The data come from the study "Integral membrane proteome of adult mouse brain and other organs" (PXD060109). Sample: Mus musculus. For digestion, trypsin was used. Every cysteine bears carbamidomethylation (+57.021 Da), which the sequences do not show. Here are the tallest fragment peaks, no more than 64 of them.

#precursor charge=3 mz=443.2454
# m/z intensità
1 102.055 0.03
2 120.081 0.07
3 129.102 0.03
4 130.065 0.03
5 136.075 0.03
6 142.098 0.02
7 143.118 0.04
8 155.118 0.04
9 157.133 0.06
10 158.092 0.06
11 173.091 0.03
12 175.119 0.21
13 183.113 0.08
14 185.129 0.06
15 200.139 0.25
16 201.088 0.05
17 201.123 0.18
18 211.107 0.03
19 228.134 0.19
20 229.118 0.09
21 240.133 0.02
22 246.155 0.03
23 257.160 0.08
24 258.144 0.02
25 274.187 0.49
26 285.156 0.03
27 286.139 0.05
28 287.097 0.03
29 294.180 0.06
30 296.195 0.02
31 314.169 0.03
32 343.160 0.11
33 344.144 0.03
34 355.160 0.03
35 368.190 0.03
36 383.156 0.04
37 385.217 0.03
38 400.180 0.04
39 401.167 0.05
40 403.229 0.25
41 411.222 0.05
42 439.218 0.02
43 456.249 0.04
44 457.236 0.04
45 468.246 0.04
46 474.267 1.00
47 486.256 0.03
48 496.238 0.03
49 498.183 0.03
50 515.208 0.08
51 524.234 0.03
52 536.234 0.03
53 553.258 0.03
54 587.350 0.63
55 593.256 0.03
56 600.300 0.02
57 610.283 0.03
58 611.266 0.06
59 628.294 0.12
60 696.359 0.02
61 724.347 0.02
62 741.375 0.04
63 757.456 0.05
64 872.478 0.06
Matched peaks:
- 102.06: imm. E
- 157.13: int. IA-CO
- 158.09: y1-NH3
- 173.09: int. AE-CO
- 175.12: y1
- 185.13: int. IA
- 200.14: a2
- 201.09: int. AE
- 201.12: int. LD-CO
- 211.11: b2-NH3
- 228.13: b2
- 229.12: int. LD
- 257.16: y2-NH3
- 274.19: y2
- 286.14: int. LDG
- 294.18: y5++
- 314.17: int. IAE
- 343.16: b3
- 344.14: int. DLD
- 385.22: y3-H2O
- 401.17: int. DLDG
- 403.23: y3
- 439.22: b4-NH3
- 456.25: b4
- 457.24: y4-NH3
- 474.27: y4
- 553.26: b5-H2O
- 587.35: y5
- 600.30: a6
- 610.28: b6-H2O
- 611.27: b6-NH3
- 628.29: b6
- 724.35: b7-NH3
- 741.38: b7
- 757.46: y7
- 872.48: y8
Proposed sequence: NLDLDGIIAEVR [99%]
Modified residues: none | Molecular formula: C57H98N16O20 | Theoretical neutral mass: 1326.7143 Da | Precursor mass error: +0.0 ppm | Matched intensity: 82% | Cleavages seen: 10 of 11 | Protein: Keratin, type II cytoskeletal 4 (Krt4, P07744) | Species: Mus musculus | Neutral mass: 1326.714 Da